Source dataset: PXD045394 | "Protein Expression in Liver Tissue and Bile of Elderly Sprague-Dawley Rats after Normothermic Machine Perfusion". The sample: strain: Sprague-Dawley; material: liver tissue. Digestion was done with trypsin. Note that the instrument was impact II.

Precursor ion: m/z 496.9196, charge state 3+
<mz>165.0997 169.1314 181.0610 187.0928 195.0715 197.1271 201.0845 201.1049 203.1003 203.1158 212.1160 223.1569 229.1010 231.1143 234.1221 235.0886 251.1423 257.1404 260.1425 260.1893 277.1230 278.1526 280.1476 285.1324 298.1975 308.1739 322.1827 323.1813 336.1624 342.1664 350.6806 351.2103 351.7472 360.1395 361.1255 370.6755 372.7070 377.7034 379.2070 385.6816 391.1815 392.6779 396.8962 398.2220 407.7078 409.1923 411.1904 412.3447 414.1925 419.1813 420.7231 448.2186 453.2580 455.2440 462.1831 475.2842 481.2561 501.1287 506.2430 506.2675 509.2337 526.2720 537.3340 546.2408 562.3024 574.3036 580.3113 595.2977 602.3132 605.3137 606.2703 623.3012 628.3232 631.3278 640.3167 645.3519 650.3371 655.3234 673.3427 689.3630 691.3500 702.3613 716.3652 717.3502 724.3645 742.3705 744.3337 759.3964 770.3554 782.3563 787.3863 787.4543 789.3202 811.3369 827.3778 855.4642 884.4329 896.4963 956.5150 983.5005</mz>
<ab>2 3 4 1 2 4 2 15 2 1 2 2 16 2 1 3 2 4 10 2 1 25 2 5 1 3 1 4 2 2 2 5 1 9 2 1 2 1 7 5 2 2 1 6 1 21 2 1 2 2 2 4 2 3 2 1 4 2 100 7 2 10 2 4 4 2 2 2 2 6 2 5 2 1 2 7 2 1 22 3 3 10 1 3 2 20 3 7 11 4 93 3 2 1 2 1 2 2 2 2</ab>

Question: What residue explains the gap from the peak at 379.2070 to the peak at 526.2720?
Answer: The residue mass of phenylalanine (F) is 147.0684, which matches the gap of 147.0650.

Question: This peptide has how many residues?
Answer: The peptide has 13 residues.

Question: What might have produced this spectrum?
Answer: AGLHFFNPVPMMK
ID confidence: almost certain, 99%
Close rivals: nothing close

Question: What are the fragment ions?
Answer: 506.2430 y4+, 787.3863 b7+, 278.1526 y2+, 673.3427 b6+, 409.1923 y3+, 229.1010 int PM, 201.1049 int PM-CO, 770.3554 b7-NH3+, 526.2720 b5+, 702.3613 y6+, 260.1425 y2-H2O+, 360.1395 int PMM, 645.3519 a6+, 379.2070 b4+, 605.3137 y5+, 351.2103 a4+, 385.6816 b7-NH3++, 285.1324 int HF, 546.2408 int HFFN, 197.1271 int PV, 257.1404 int HF-CO, 169.1314 int PV-CO, 884.4329 b8+, 391.1815 y3-H2O+, 983.5005 b9+, 655.3234 b6-H2O+

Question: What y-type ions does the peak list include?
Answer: y2, y3, y4, y5 and y6.

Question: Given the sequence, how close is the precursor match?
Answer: With a calculated m/z of 496.9212, the error comes to -3.2 ppm.

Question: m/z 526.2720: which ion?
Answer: Ion b5+ is the peak at m/z 526.2720: the first 5 residues (AGLHF), charge 1+.